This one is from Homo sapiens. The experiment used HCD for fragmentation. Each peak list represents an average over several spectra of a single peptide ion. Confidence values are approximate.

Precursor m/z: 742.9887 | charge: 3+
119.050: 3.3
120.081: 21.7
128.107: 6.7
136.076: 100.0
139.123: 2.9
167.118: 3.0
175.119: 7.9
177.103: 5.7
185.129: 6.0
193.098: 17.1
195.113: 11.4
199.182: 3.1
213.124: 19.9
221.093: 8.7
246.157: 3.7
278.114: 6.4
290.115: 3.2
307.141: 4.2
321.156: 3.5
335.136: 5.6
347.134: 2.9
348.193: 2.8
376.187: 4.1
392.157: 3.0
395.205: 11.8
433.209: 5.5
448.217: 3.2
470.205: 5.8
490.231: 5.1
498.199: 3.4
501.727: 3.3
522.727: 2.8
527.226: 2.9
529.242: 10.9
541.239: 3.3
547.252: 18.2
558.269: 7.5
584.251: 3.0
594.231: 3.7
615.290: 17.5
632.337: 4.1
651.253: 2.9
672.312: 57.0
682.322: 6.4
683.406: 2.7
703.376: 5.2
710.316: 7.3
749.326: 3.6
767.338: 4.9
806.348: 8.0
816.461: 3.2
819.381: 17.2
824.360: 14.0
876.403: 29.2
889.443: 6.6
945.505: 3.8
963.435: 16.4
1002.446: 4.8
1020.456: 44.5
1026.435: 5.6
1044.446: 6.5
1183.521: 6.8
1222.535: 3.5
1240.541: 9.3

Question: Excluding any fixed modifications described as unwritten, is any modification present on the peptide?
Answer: Yes, the peptide bears acetylation on the N-terminus.

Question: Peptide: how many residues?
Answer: 22 residues long.

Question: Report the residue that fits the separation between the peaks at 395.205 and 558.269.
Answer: With a residue mass of 163.063, tyrosine (Y) matches the gap of 163.064.

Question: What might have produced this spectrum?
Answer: [Acetyl]-LGYGGGYGGYGYGSGFGGYGYR (99%)

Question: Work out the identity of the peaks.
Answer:
- imm. F, 120.08
- a1, 128.11
- imm. Y, 136.08
- y1, 175.12
- a2, 185.13
- int GY-CO, 193.10
- b2-H2O, 195.11
- b2, 213.12
- int GY, 221.09
- int GYG, 278.11
- y2-NH3, 321.16
- int GYGG, 335.14
- a3, 348.19
- b3, 376.19
- y3, 395.21
- b4, 433.21
- b5, 490.23
- y10-H2O²⁺, 501.73
- b6-H2O, 529.24
- y4-NH3, 541.24
- b6, 547.25
- y4, 558.27
- y5, 615.29
- y6, 672.31
- a7, 682.32
- b7, 710.32
- b8-H2O, 749.33
- b8, 767.34
- b9-H2O, 806.35
- y7, 819.38
- b9, 824.36
- y8, 876.40
- y9, 963.44
- y10-H2O, 1002.45
- y10, 1020.46
- b11-H2O, 1026.44
- b11, 1044.45
- y11, 1183.52
- y12-H2O, 1222.54
- y12, 1240.54

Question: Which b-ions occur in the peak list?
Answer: b2, b3, b4, b5, b6, b7, b8, b9 and b11.

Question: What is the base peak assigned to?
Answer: m/z 136.076: imm. Y, the immonium ion of tyrosine.